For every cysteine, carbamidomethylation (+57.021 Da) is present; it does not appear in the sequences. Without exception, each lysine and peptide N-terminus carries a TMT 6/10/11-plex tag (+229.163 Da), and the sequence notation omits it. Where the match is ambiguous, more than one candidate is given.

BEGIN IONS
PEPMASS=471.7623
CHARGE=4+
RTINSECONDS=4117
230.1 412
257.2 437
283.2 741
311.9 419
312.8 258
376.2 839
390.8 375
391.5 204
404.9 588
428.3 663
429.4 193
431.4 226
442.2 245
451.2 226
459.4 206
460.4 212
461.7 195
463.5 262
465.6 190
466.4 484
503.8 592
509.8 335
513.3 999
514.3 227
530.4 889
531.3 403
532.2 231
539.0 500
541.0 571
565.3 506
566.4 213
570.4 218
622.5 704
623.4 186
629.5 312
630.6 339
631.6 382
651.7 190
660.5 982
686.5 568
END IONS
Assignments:
  376.2 y1 +K
  513.3 y2 +H
  431.4 y5++ +GYQ
  539.0 y7++ +QS
  660.5 y9++ +GW
  428.3 b2 +VV
  565.3 b3 +H
  283.2 b3++
  311.9 b4++ +G
  404.9 b5++ +W
  541.0 b8++ +QSG
  686.5 b10++ +YQ
  622.5 b9++ or b4
  429.4 b2 iso1
  514.3 y2 iso1
  566.4 b3 iso1
Potential peptides:
1. VVHGWQSGYQHK | very strong, 99%
PTMs: only the fixed ones
Elemental formula: C81[13C]8H132N22[15N]2O21
Calculated mass: 1883.0208 Da
Mass error: -0.4 ppm
Matched intensity: 53%
Cleavages seen: 8 of 11
Species: Homo sapiens
Order not fixed by the main ion series: V1-V2, Q6-S7, Y9-Q10

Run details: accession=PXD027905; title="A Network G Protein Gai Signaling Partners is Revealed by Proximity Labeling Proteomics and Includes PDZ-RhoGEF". Biological source: Homo sapiens. The peptides result from digestion with trypsin. Instrument = Orbitrap Fusion; fragmentation = CID. The fragment scans are low resolution (about ±0.5 m/z).